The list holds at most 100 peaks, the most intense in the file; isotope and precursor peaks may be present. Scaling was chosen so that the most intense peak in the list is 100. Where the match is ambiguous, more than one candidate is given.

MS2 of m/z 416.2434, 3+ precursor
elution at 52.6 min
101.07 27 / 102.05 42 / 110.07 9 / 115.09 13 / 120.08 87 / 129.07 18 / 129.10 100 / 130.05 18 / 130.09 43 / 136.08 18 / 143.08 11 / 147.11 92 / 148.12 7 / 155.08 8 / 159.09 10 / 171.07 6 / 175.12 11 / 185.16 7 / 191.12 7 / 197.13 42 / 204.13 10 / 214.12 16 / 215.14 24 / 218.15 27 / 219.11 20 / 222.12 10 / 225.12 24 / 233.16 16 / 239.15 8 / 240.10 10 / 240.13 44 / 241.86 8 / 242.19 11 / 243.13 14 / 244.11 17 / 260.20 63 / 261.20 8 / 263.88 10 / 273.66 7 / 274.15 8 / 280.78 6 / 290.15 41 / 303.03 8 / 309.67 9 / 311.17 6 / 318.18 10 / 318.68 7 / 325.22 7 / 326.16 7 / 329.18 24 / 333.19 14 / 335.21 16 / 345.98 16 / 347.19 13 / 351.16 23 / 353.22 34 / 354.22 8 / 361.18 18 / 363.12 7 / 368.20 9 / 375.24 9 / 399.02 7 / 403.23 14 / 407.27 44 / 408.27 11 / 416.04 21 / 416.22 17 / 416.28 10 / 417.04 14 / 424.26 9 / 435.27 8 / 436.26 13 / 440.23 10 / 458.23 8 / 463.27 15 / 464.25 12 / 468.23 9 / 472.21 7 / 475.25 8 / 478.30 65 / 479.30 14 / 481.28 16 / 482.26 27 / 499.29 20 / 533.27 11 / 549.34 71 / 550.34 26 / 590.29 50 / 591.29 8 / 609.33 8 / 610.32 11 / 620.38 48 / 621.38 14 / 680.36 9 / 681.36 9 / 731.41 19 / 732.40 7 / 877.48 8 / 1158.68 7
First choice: QKIEQAAAFIK (high, 99%)
Calculated monoisotopic mass: 1245.7081 Da
Explained intensity: 63%
Backbone bonds with an ion: 8 of 10
Protein: Purine nucleoside phosphorylase (BATR1942_10025, A0ABN3ZAJ5)
Order not shown by the fragments: Q1-I3
Marked peaks: 101.07: a1; 102.05: E immonium; 115.09: int AA-CO; 120.08: b2-H2O++; 129.10: y1-H2O; 130.09: y1-NH3; 143.08: int AA; 147.11: y1; 148.12: y1 isotope; 191.12: int AF-CO; 204.13: y3++; 214.12: int AAA; 215.14: int IE-CO; 219.11: int AF; 225.12: int IE-H2O; 239.15: b2-H2O; 240.13: b2-NH3; 242.19: y2-H2O; 243.13: int IE; 260.20: y2; 261.20: y2 isotope; 290.15: int AAF; 353.22: b3-NH3; 354.22: b3-NH3 isotope; 361.18: int AAAF; 403.23: int AAFI; 407.27: y3; 408.27: y3 isotope; 478.30: y4; 479.30: y4 isotope; 481.28: b4-H2O; 482.26: b4-NH3; 499.29: b4; 549.34: y5; 550.34: y5 isotope; 609.33: b5-H2O; 610.32: b5-NH3; 620.38: y6; 621.38: y6 isotope; 680.36: b6-H2O; 731.41: y7-NH3; 877.48: y8

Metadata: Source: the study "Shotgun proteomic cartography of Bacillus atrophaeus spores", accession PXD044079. Species sampled: Bacillus atrophaeus ATCC 9372. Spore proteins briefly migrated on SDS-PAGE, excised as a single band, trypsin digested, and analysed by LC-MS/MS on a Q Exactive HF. Proteolysis: trypsin. The experiment used Q Exactive HF as its mass spectrometer.